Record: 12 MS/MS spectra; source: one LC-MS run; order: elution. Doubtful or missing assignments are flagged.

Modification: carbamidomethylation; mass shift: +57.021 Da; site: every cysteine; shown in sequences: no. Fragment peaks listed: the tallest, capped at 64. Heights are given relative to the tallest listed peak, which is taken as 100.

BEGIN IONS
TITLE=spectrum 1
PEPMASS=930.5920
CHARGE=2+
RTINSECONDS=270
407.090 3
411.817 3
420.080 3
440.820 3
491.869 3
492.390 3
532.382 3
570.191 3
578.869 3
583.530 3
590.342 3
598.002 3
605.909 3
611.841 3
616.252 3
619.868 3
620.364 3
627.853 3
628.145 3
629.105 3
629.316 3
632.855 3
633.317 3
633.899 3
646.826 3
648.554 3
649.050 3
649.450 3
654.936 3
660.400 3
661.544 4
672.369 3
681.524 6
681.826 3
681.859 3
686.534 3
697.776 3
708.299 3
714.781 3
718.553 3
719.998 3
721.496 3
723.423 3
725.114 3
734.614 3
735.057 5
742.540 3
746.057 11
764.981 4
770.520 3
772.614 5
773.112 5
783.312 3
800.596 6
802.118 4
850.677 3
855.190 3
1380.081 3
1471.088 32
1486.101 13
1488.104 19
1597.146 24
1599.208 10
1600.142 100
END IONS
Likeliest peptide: no confident match

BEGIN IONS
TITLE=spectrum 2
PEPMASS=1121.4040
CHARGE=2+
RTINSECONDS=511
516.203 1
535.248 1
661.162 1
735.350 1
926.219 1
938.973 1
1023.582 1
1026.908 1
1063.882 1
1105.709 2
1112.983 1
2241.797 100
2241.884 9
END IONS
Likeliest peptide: unknown

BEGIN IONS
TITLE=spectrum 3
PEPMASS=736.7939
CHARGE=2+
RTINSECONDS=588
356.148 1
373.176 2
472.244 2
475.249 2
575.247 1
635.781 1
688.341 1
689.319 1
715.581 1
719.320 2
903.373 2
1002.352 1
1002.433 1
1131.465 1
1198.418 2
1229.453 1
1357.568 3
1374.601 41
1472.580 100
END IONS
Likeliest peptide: no peptide assigned

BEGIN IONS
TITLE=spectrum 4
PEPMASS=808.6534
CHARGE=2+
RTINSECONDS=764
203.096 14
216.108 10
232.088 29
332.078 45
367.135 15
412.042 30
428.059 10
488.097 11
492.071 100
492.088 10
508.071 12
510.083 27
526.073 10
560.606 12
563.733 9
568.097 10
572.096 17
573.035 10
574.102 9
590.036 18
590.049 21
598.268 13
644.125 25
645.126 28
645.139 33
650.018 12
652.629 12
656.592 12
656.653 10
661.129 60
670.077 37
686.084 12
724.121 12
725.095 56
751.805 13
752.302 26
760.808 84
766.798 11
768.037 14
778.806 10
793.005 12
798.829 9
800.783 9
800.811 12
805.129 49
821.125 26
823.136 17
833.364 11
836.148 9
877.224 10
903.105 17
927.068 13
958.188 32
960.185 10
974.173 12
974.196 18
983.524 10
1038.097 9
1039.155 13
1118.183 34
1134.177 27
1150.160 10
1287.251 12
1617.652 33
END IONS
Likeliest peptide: no confident match

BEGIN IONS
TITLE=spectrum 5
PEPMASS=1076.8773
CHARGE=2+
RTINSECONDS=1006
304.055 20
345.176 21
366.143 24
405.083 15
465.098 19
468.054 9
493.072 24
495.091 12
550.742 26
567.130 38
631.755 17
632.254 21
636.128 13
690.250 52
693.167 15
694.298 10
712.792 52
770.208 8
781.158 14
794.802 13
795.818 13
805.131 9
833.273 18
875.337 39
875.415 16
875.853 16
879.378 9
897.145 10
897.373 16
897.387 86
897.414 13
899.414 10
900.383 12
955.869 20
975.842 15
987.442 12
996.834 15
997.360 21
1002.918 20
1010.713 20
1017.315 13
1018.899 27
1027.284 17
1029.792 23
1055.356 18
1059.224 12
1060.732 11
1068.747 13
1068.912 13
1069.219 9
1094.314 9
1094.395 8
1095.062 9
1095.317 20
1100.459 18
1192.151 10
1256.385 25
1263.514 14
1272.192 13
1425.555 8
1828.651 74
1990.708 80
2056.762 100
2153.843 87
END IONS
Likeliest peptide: unassigned

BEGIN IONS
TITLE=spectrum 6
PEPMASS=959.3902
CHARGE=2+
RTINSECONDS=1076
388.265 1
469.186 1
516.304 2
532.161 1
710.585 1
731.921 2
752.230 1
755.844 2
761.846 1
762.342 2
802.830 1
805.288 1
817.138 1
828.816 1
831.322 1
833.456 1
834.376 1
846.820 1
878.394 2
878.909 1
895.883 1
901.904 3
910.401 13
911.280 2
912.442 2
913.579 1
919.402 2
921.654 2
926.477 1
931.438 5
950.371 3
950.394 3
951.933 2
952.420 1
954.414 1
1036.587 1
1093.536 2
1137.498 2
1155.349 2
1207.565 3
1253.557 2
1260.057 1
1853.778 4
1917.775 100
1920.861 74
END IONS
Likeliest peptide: no confident match

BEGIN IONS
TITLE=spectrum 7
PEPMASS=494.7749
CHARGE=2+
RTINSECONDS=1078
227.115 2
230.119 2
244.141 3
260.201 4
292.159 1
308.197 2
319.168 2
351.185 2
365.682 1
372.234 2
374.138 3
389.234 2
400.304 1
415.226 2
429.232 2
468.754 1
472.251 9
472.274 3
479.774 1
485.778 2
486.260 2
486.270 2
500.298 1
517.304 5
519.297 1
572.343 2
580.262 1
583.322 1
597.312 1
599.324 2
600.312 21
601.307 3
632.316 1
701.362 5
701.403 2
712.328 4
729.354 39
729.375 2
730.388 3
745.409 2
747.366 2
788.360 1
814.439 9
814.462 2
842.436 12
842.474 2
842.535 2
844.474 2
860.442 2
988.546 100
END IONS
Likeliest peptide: SRLDQELK [probable]
Theoretical neutral mass: 987.5349 Da
Matched intensity: 79%
Bonds covered: 6 of 7
Protein match: Small ribosomal subunit protein uS4 (RPS9, P46781)
Explained peaks: b2-NH3+ = 227.115, b2+ = 244.141, y2+ = 260.201, y3+ = 389.234, b4+ = 472.251, precursor-H2O++ = 485.778, precursor-NH3++ = 486.260, y4+ = 517.304, b5+ = 600.312, y5+ = 632.316, a6+ = 701.362, b6-NH3+ = 712.328, b6+ = 729.354, y6+ = 745.409, a7+ = 814.439, b7+ = 842.436, precursor+ = 988.546

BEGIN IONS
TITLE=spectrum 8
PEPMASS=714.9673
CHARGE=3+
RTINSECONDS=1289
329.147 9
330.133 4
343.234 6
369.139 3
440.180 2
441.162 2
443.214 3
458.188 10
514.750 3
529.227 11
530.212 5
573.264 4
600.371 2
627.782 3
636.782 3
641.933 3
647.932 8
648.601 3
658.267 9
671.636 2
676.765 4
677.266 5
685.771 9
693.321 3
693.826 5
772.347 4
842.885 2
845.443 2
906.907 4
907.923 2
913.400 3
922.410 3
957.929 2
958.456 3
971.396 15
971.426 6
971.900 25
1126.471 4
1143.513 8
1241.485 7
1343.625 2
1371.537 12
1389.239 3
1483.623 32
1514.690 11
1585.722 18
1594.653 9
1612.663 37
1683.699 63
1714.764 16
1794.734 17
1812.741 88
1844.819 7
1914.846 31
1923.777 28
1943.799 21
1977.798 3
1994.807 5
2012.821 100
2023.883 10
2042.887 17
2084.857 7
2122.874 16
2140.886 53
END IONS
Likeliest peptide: no peptide assigned

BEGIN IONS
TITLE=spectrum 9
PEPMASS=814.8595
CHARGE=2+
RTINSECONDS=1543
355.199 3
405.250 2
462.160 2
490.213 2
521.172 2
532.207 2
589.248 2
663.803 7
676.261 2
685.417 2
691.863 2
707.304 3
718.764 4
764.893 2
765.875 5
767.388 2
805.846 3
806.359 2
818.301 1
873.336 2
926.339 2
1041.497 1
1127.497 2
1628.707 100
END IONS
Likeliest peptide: ETRDSEDS(+79.97)QAVIAK [possible] / ETRDS(+79.97)EDSQAVIAK [unlikely]
The fragments leave the site open.
Explained peaks for the leading candidate: b5+ = 589.248, precursor-H3PO4++ = 765.875, precursor-H2O++ = 805.846, precursor-NH3++ = 806.359, y10+ = 1127.497, precursor+ = 1628.707

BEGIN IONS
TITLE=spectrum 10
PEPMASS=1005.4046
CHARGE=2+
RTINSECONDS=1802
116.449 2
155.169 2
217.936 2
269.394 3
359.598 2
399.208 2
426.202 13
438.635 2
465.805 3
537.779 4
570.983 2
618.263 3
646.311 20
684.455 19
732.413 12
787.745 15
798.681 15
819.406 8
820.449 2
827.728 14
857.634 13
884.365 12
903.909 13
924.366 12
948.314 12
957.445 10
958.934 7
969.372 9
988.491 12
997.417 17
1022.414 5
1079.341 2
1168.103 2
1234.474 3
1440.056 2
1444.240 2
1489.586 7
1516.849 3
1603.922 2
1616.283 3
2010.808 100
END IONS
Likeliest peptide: no peptide assigned

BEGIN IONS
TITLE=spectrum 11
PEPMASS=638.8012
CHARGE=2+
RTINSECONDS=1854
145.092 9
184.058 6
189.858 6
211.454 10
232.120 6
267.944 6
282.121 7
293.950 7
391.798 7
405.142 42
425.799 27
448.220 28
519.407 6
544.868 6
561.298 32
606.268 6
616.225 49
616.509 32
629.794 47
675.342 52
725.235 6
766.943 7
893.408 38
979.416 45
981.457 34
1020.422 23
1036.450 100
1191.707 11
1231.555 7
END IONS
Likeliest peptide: TTDFHNPGYPK [possible]
Explained peaks: y5+ = 561.298, precursor-H2O++ = 629.794, y6+ = 675.342

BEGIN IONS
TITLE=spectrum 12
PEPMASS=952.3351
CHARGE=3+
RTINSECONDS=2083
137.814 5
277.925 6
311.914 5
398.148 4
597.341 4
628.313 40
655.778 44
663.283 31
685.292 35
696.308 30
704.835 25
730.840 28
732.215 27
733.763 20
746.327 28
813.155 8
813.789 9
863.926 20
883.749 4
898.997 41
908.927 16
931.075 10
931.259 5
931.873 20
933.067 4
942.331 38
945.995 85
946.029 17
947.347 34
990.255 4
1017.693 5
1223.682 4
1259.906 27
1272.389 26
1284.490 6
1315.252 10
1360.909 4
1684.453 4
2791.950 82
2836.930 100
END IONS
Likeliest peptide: unidentified

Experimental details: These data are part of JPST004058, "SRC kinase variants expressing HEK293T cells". Organism of origin: Homo sapiens. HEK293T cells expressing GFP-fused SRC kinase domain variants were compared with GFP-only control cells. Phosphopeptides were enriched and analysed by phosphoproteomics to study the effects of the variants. Recorded for this sample: strain: HEK293T; material: cell lysate; extract: TiO2 phosphopeptide enrichment. The protease used was trypsin.